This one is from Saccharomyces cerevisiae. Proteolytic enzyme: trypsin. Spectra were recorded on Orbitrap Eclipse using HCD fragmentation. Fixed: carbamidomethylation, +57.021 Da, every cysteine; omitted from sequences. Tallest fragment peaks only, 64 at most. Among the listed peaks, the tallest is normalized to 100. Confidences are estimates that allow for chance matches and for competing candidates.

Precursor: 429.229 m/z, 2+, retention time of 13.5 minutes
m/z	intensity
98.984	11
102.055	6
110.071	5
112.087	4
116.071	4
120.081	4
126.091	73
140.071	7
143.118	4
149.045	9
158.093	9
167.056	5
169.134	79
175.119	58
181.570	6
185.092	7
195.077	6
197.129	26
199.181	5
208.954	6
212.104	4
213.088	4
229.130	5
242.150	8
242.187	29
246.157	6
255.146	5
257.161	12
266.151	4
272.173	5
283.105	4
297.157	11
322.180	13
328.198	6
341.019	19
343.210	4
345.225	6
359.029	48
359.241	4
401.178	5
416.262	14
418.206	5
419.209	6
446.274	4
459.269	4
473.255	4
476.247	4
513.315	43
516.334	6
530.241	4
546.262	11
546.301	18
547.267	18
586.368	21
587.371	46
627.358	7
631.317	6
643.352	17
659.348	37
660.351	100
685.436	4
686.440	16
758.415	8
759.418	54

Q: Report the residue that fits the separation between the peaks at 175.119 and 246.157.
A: The gap comes to 71.038. The residue that fits is alanine (A), residue mass 71.037.

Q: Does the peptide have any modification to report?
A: No reportable modification.

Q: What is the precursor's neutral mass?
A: 856.443 Da, which is the difference m/z − 1.00728 multiplied by 2.

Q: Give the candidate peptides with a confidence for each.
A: ETNPGLAR - 0.99

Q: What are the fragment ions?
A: y1+ 175.12 | y2+ 246.16 | y3+ 359.24 | y4+ 416.26 | y5+ 513.32 | y5++ 257.16 | y6+ 627.36 | y1-NH3+ 158.09 | y2-NH3+ 229.13 | b2-H2O+ 213.09 | a1+ 102.06 | imm(R-NH3) 112.09